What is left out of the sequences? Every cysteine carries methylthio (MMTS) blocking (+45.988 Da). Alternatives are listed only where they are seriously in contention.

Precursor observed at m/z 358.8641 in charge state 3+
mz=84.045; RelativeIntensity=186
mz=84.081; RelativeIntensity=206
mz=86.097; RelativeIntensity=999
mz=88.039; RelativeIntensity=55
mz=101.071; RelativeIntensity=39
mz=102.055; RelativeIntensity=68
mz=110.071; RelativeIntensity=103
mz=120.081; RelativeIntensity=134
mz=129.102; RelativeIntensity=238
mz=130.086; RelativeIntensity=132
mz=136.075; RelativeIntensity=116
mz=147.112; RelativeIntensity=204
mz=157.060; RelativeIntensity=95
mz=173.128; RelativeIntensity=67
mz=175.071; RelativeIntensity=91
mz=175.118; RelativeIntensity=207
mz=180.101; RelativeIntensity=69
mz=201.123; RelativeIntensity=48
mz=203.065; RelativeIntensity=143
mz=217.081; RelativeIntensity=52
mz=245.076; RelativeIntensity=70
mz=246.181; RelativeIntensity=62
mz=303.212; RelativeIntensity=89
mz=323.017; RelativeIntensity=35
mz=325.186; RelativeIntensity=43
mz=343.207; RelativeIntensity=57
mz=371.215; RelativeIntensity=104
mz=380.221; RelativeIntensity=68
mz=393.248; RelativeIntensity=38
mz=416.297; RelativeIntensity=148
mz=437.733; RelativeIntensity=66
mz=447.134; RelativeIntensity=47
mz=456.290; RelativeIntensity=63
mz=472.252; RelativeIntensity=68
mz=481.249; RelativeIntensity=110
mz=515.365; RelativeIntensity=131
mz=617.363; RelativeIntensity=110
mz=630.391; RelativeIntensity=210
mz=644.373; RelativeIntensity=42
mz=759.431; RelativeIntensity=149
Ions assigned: 84.045 = immonium E-H2O; 84.081 = immonium K-NH3; 86.097 = immonium L/I; 88.039 = immonium D; 102.055 = immonium E; 173.128 = a2; 175.071 = internal SD-CO; 175.118 = y1; 201.123 = b2; 203.065 = internal SD; 217.081 = internal DE-CO; 245.076 = internal DE; 303.212 = y2; 371.215 = y6-H2O++; 380.221 = y6++; 416.297 = y3; 437.733 = y7++; 447.134 = internal SDED; 481.249 = y8++; 515.365 = y4; 630.391 = y5; 759.431 = y6
Putative peptide: LSDEDVLKR
Reliability: 99%
Modifications: none
Elemental formula: C45H79N13O17
Theoretical neutral mass: 1073.5717 Da
Error: -1.1 ppm
Intensity explained: 67%
Bonds covered: 8 of 8
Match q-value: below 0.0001
Source protein: Replication factor C subunit 4 (RFC4, P40339)
Location: 166-174
Precursor neutral mass: 1073.570 Da

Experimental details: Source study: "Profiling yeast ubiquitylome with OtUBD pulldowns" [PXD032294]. Source species: Saccharomyces cerevisiae. Sample details: material: whole cell lysate, affinity pulldown eluate; medium: YPD; time: mid-exponential phase. Enzyme used for proteolysis: trypsin. Acquired on Q Exactive.